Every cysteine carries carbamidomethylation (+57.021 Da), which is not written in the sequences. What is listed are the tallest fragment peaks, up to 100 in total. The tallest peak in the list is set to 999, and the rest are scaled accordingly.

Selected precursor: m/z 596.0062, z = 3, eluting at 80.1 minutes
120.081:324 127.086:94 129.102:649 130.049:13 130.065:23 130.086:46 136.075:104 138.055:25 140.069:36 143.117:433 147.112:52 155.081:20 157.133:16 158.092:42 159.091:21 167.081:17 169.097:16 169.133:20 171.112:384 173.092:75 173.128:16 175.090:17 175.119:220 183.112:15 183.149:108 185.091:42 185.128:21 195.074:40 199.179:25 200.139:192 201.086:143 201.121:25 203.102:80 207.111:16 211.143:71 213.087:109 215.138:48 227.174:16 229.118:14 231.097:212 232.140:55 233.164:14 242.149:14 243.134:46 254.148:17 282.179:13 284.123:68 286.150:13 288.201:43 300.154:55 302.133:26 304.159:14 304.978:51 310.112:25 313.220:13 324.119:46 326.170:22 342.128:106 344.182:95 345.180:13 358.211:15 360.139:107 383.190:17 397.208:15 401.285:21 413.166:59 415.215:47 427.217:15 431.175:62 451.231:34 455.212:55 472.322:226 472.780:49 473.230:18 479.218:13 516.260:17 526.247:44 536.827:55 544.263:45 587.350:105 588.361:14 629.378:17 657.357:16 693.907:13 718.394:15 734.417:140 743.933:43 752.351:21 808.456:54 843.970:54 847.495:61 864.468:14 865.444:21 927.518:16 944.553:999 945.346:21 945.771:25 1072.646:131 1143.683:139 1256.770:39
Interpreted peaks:
y8 944.553
a2 143.117
b2 171.112
F immonium 120.081
y4 472.322
y1 175.119
internal ET 231.097
internal AK 200.139
internal AE 201.086
y6 734.417
y10 1143.683
y9 1072.646
internal ET-H2O 213.087
internal PL-CO 183.149
internal ETE 360.139
internal ETE-H2O 342.128
y5 587.350
internal TEL 344.182
internal ET-CO 203.102
internal AE-CO 173.092
internal PL 211.143
internal AET-H2O 284.123
internal AETE 431.175
y7 847.495
y9^2 536.827
b3 300.154
y14^2 808.456
y15^2 843.970
y8^2 472.780
internal EL-CO 215.138
internal TELA 415.215
internal EL 243.134
y13^2 743.933
y2 288.201
y1-NH3 158.092
y11 1256.770
internal AET 302.133
internal LL-CO 199.179
internal TEL-H2O 326.170
y3 401.285
internal LA 185.128
b4-H2O 383.190
internal LL 227.174
internal PLFDAL 657.357
internal LA-CO 157.133
y8-NH3 927.518
internal PLF 358.211
internal LAK 313.220
Ranking:
1. VAETELAKPLFDALLR (firm, 99%)
Monoisotopic mass: 1785.0036 Da
Precursor mass error: -3.8 ppm
Matched intensity: 72%
Bonds covered: 14 of 15
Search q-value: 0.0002
Organism: Mus musculus
Observed mass: 1784.997 Da

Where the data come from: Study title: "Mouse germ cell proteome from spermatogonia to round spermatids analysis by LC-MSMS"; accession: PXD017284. Species of origin: Mus musculus. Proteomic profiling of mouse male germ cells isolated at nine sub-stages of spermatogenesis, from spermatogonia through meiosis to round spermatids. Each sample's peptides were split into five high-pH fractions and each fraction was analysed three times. Recorded for this sample: material: male germ cells; fraction: fraction 4. Proteins were proteolysed with trypsin. Precursors were fragmented using HCD; instrument: Q Exactive HF.